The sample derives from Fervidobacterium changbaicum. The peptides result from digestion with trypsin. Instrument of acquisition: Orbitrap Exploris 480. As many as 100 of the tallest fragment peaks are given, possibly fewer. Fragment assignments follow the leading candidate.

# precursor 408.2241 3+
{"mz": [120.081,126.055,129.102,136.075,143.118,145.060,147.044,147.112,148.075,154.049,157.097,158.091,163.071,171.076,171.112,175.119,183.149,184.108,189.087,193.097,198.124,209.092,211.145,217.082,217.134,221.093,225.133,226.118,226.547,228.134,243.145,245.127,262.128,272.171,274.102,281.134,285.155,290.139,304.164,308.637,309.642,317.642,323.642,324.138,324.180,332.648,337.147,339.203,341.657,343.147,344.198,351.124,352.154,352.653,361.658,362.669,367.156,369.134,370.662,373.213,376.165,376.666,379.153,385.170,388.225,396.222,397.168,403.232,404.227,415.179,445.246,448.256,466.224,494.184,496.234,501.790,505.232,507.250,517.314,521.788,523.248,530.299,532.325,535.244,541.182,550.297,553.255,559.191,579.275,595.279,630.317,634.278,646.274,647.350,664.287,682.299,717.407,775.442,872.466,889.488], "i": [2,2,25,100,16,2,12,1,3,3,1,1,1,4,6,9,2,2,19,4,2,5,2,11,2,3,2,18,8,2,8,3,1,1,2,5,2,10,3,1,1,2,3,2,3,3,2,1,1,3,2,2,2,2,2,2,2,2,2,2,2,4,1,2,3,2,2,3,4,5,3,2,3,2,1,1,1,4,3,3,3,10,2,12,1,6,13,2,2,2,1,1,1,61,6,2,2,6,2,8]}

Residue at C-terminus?
R, arginine.

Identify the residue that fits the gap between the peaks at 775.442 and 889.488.
The gap is 114.046, which matches asparagine (N), residue mass 114.043.

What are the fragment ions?
y1 = 175.119, y2 = 304.164, y3 = 403.232, y4 = 550.297, y5 = 647.350, y5^2+ = 324.180, y6 = 775.442, y6^2+ = 388.225, y7 = 889.488, y7^2+ = 445.246, y8^2+ = 501.790, y9^2+ = 530.299, b2 = 221.093, y1-NH3 = 158.091, y5-NH3 = 630.317, y7-NH3 = 872.466, y9-NH3^2+ = 521.788, a2 = 193.097, internal-GL-CO = 143.118, internal-GL = 171.112, internal-PF-CO = 217.134, internal-LN = 228.134, internal-NK = 243.145, internal-PF = 245.127, internal-GLN = 285.155, internal-PFV = 344.198, imm(F) = 120.081, imm(Y) = 136.075

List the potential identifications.
YGLNKPFVER
Assignment confidence: almost certain, 99%

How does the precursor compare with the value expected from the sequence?
The deviation from the calculated m/z of 408.2241 is -0.1 ppm.

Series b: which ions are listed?
b2.

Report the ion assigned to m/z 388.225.
The peak at m/z 388.225 comes from y6^2+, that is, the last 6 residues (KPFVER), charge 2+.

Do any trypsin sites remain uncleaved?
No missed cleavages.